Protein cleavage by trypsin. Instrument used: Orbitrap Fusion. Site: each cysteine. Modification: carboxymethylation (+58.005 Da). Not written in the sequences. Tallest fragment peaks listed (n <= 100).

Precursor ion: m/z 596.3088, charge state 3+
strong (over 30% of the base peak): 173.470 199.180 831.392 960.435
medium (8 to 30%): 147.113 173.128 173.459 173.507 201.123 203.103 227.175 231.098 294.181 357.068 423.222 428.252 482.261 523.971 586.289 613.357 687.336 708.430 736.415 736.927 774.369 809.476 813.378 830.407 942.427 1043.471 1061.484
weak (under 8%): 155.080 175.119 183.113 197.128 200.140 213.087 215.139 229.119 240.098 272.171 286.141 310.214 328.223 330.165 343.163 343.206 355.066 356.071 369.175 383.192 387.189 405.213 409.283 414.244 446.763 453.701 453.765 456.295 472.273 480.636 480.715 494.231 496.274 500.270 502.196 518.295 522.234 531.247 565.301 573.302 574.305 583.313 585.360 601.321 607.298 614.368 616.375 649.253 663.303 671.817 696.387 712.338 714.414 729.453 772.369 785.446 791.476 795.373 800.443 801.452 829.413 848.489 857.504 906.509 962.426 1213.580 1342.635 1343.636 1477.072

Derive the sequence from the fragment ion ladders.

The neutral mass is 1785.905 Da for the 3+ precursor at m/z 596.3088.

y ladder from the C-terminus, baseline water + proton = 19.018:
y1 147.113: +128.095 = K
y2 294.181: +147.068 = F
y3 423.222: +129.041 = E
y4 586.289: +163.067 = Y
y5 687.336: +101.047 = T
y6 774.369: +87.033 = S
y7 831.392: +57.023 = G
y8 960.435: +129.043 = E
y9 1061.484: +101.049 = T
Remainder from the last y ion to MH+: 725.43 = unidentified residues

Reading from the N-terminal end, the b series starts at a proton (1.007):
b2 227.175: +226.168 = tentatively L/I + L/I
b3 328.223: +101.048 = T
b 613.357: +285.134 = tentatively E + R, or V + W, order unknown

Given the precursor mass, the b ion at 613.357 and the y ion at 1061.484 break bonds that are 113.08 apart: L/I

The steps fix {226.168}T{285.134}LTEGSTYEFK, where a mass stands for residues that they leave open. Each L may be isoleucine.

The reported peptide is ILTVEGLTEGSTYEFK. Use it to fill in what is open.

IL accounts for the 226.168 gap (calc. 226.168).
VEG accounts for the 285.134 gap (calc. 285.132).
The peptide's calculated mass is 1785.904 Da.

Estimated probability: 99%
Assigned peaks: 147.113 is y1, 173.128 is internal-TV-CO, 183.113 is internal-TV-H2O, 197.128 is internal-LT-H2O, 199.180 is a2, 201.123 is internal-TV, 203.103 is internal-TE-CO, 213.087 is internal-TE-H2O, 215.139 is internal-LT, 227.175 is b2, 229.119 is internal-VE, 231.098 is internal-TE, 286.141 is internal-VEG, 294.181 is y2, 310.214 is b3-H2O, 328.223 is b3, 330.165 is internal-TVE, 387.189 is internal-TVEG, 405.213 is y3-H2O, 409.283 is b4-H2O, 423.222 is y3, 480.715 is y8 2+, 522.234 is y9-H2O 2+, 531.247 is y9 2+, 585.360 is a6, 586.289 is y4, 607.298 is y11-H2O 2+, 613.357 is b6, 671.817 is y12-H2O 2+, 687.336 is y5, 708.430 is b7-H2O, 772.369 is y14-NH3 2+, 774.369 is y6, 809.476 is b8-H2O, 813.378 is y7-H2O, 831.392 is y7, 942.427 is y8-H2O, 960.435 is y8, 1043.471 is y9-H2O, 1061.484 is y9, 1213.580 is y11-H2O, 1342.635 is y12-H2O, 1343.636 is y12-H2O 13C